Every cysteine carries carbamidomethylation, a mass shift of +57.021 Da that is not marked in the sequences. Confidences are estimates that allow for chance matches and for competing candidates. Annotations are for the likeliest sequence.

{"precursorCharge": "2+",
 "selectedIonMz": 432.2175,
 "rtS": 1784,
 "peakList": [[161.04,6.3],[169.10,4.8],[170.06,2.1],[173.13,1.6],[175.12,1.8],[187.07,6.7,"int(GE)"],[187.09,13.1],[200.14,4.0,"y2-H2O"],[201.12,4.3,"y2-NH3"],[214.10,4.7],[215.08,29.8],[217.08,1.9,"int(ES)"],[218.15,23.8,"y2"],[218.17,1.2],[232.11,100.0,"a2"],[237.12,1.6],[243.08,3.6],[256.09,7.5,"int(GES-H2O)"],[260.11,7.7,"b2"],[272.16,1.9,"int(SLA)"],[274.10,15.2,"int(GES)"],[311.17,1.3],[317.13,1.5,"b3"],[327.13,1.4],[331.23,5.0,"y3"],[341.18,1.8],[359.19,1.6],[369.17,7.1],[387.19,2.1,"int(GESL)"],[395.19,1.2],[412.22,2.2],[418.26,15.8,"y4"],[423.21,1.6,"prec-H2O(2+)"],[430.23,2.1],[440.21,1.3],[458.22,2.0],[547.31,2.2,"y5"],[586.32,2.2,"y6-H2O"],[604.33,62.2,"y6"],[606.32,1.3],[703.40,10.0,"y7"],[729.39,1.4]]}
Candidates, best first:
- CVGESLAK, probability 99%
PTMs: only the fixed ones; Molecular formula: C35H62N10O13S; Calculated monoisotopic mass: 862.4219 Da; Protein: Carbamoyl phosphate synthase large chain (carB, P38100); Residues: 855-862; Neutral mass: 862.420 Da; Order not fixed by the main ion series: A7-K8

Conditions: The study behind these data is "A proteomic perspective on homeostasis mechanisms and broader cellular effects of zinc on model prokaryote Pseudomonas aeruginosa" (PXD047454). Material from Pseudomonas aeruginosa PAO1 was analysed. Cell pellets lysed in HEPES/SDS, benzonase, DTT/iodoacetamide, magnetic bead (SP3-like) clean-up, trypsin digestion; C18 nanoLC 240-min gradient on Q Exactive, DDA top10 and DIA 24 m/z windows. The sample: material: cells; medium: M9 minimal medium; time: 16 h (mid-log phase). The protease used was trypsin. Recorded on Q Exactive.